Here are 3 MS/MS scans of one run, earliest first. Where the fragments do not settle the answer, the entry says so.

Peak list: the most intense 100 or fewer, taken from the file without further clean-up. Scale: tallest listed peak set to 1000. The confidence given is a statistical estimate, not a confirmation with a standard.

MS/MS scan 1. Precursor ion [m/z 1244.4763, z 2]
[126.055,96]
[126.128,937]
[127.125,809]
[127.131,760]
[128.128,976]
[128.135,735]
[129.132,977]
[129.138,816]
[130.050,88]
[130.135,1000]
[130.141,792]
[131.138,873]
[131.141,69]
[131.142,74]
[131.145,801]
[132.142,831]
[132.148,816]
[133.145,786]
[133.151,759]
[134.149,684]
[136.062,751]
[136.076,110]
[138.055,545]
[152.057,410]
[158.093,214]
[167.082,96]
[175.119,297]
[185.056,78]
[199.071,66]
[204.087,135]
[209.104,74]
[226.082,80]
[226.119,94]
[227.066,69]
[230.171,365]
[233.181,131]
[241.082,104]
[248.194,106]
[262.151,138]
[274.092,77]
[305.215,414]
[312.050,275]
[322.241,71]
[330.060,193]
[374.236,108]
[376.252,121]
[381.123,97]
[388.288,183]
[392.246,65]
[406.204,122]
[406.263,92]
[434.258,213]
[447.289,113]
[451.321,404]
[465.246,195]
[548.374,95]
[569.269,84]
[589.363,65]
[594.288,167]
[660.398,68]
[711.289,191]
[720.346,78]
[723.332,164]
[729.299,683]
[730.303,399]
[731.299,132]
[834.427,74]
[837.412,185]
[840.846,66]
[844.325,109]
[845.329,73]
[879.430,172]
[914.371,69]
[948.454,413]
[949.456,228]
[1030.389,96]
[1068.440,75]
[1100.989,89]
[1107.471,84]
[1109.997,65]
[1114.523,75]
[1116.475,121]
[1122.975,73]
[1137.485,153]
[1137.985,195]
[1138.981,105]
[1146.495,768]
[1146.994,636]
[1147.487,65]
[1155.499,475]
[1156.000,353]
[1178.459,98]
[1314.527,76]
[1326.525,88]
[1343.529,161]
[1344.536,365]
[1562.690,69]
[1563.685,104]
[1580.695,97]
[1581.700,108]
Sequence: [TMTpro]-C[Carbamidomethyl]EERS[Phospho]PS[Phospho]FGEDC[Carbamidomethyl]YGSSR isolated at M+1
How sure: 0.99
Modified residues: a TMTpro tag on the N-terminus, carbamidomethylation on C1, phosphorylation on S5, phosphorylation on S7 and carbamidomethylation on C12
Matched intensity: 65%
Precursor neutral mass: 2486.938 Da (M+1 peak)
Marked peaks: 175.119 [y1]; 262.151 [y2]; 406.204 [y4]; 569.269 [y5]; 729.299 [y6]; 844.325 [y7]; 1030.389 [y9]; 465.246 [b1]; 594.288 [b2]; 723.332 [b3]; 879.430 [b4]; 158.093 [y1-NH3]; 711.289 [y6-H2O]; 1343.529 [y12-H3PO4]; 948.454 [b5-H3PO4]; 381.123 [int(C[Carbamidomethyl]YG)]; 136.076 [Imm-Y]; 305.215 [whole tag]; 126.128 [reporter ion]; 127.125 [reporter ion]; 127.131 [reporter ion]; 128.128 [reporter ion]; 128.135 [reporter ion]; 129.132 [reporter ion]; 129.138 [reporter ion]; 130.135 [reporter ion]; 130.141 [reporter ion]; 131.138 [reporter ion]; 131.141 [reporter ion]; 131.142 [reporter ion]; 131.145 [reporter ion]; 132.142 [reporter ion]; 132.148 [reporter ion]; 133.145 [reporter ion]; 133.151 [reporter ion]; 134.149 [reporter ion]; 730.303 [y6 13C]; 731.299 [y6 13C2]; 845.329 [y7 13C]; 949.456 [b5-H3PO4 13C]; 1344.536 [y12-H3PO4 13C]

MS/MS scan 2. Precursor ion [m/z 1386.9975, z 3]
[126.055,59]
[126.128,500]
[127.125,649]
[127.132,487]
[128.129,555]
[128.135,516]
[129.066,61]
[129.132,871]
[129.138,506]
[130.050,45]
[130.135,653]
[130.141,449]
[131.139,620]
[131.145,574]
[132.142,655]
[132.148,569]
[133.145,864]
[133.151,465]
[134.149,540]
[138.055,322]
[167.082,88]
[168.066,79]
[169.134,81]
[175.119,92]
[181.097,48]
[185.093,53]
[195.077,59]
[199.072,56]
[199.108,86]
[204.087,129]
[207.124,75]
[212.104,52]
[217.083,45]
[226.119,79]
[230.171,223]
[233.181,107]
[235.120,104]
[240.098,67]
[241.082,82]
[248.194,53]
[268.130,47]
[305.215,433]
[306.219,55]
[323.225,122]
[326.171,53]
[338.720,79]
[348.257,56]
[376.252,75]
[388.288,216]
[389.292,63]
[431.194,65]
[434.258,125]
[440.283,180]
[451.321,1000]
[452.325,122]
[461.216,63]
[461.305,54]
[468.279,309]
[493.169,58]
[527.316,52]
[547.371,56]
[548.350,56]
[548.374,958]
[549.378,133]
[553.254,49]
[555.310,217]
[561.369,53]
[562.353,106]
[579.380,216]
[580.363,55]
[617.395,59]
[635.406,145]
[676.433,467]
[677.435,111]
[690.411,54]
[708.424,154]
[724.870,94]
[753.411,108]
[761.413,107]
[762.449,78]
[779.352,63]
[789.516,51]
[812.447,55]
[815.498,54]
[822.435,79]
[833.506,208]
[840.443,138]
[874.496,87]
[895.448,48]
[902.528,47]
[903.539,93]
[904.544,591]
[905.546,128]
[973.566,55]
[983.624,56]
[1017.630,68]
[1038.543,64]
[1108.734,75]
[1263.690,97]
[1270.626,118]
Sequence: [TMTpro]-YSPTSPTY[Phospho]SPTSPK[TMTpro]YSPTS[Phospho]PTYS[Phospho]PTSPK[TMTpro]
How sure: 0.15
Close rivals: [TMTpro]-YSPTSPTY[Phospho]SPTSPK[TMTpro]YS[Phospho]PTSPTYS[Phospho]PTSPK[TMTpro] 0.15; [TMTpro]-YSPTSPTYS[Phospho]PTSPK[TMTpro]YSPTSPTY[Phospho]S[Phospho]PTSPK[TMTpro] 0.10; [TMTpro]-YSPTSPTY[Phospho]S[Phospho]PTSPK[TMTpro]YSPTSPTYS[Phospho]PTSPK[TMTpro] 0.10
Same sequence; the site is what is uncertain.
Precursor neutral mass: 4157.971 Da
Marked peaks for the leading candidate: 451.321 [y1]; 548.374 [y2]; 635.406 [y3]; 833.506 [y5]; 468.279 [b1]; 555.310 [b2]; 753.411 [b4]; 840.443 [b5]; 1038.543 [b7]; 617.395 [y3-H2O]; 815.498 [y5-H2O]; 902.528 [y6-H3PO4]; 1263.690 [y9-H3PO4]; 822.435 [b5-H2O]; 440.283 [a1]; 527.316 [a2]; 812.447 [a5]; 305.215 [whole tag]; 126.128 [reporter ion]; 127.125 [reporter ion]; 127.132 [reporter ion]; 128.129 [reporter ion]; 128.135 [reporter ion]; 129.132 [reporter ion]; 129.138 [reporter ion]; 130.135 [reporter ion]; 130.141 [reporter ion]; 131.139 [reporter ion]; 131.145 [reporter ion]; 132.142 [reporter ion]; 132.148 [reporter ion]; 133.145 [reporter ion]; 133.151 [reporter ion]; 134.149 [reporter ion]; 306.219 [whole tag 13C]; 452.325 [y1 13C]; 549.378 [y2 13C]

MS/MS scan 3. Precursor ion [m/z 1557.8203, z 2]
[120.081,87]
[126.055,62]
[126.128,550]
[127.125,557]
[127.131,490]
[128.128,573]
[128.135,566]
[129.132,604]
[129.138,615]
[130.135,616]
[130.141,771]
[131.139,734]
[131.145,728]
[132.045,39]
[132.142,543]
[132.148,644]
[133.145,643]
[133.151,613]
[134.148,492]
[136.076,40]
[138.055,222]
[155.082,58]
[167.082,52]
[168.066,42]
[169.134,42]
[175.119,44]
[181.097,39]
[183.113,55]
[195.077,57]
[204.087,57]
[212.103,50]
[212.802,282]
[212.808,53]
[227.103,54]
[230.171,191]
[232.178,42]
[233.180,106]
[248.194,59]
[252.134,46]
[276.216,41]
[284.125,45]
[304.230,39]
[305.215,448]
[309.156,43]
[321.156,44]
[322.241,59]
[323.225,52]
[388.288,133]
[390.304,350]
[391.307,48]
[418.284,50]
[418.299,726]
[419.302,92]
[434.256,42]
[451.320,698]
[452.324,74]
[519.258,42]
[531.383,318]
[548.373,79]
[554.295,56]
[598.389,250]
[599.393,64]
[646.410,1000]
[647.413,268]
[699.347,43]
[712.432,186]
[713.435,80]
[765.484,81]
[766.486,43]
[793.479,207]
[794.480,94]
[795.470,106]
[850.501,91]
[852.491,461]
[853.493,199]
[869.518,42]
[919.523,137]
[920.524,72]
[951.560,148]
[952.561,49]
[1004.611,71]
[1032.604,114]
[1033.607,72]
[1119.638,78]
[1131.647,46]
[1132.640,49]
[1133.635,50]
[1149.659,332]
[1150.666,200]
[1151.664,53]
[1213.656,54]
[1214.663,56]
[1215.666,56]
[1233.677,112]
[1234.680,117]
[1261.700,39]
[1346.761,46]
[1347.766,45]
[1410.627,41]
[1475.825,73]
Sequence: [TMTpro]-LLDFGS[Phospho]LSNLQVTQPTVGM[Oxidation]NFK[TMTpro] isolated at M+1
How sure: 0.70
Close rivals: [TMTpro]-LLDFGSLS[Phospho]NLQVTQPTVGM[Oxidation]NFK[TMTpro] isolated at M+1 0.25
Same sequence; the site is what is uncertain.
Precursor neutral mass: 3113.626 Da (M+1 peak)
Marked peaks for the leading candidate: 451.320 [y1]; 598.389 [y2]; 712.432 [y3]; 1213.656 [y8]; 418.299 [b1]; 531.383 [b2]; 646.410 [b3]; 793.479 [b4]; 850.501 [b5]; 795.470 [y4-CH4SO]; 852.491 [y5-CH4SO]; 951.560 [y6-CH4SO]; 1149.659 [y8-CH4SO]; 919.523 [b6-H3PO4]; 1032.604 [b7-H3PO4]; 1119.638 [b8-H3PO4]; 1233.677 [b9-H3PO4]; 1346.761 [b10-H3PO4]; 390.304 [a1]; 765.484 [a4]; 120.081 [Imm-F]; 305.215 [whole tag]; 126.128 [reporter ion]; 127.125 [reporter ion]; 127.131 [reporter ion]; 128.128 [reporter ion]; 128.135 [reporter ion]; 129.132 [reporter ion]; 129.138 [reporter ion]; 130.135 [reporter ion]; 130.141 [reporter ion]; 131.139 [reporter ion]; 131.145 [reporter ion]; 132.142 [reporter ion]; 132.148 [reporter ion]; 133.145 [reporter ion]; 133.151 [reporter ion]; 134.148 [reporter ion]; 391.307 [a1 13C]; 419.302 [b1 13C]; 452.324 [y1 13C]; 599.393 [y2 13C]; 647.413 [b3 13C]; 713.435 [y3 13C]; 766.486 [a4 13C]; 794.480 [b4 13C]; 853.493 [y5-CH4SO 13C]; 920.524 [b6-H3PO4 13C]; 952.561 [y6-CH4SO 13C]; 1033.607 [b7-H3PO4 13C]; 1150.666 [y8-CH4SO 13C]; 1151.664 [y8-CH4SO 13C2]; 1214.663 [y8 13C]; 1215.666 [y8 13C2]; 1234.680 [b9-H3PO4 13C]; 1347.766 [b10-H3PO4 13C]

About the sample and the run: Sample organism: Mus musculus. Cells were lysed, digested, desalted and labelled with TMT16, then pooled. The pool was separated by high-pH HPLC into 40 fractions concatenated to 20. Phosphopeptides were enriched with TiO2 and analysed on a Q Exactive HF. Conditions of this sample: run type: fraction series; material: leukemia cells from xenograft; health: CRLF2-rearranged Ph-like B-cell acute lymphoblastic leukemia; treatment: ruxolitinib in vivo; extract: TiO2 phosphopeptide enrichment; mixed channels: ruxolitinib 0, 3, 7, 28, 56 days in two xenograft models; fraction: 4. The digestion used trypsin. Instrument: Q Exactive HF; fragmentation: HCD.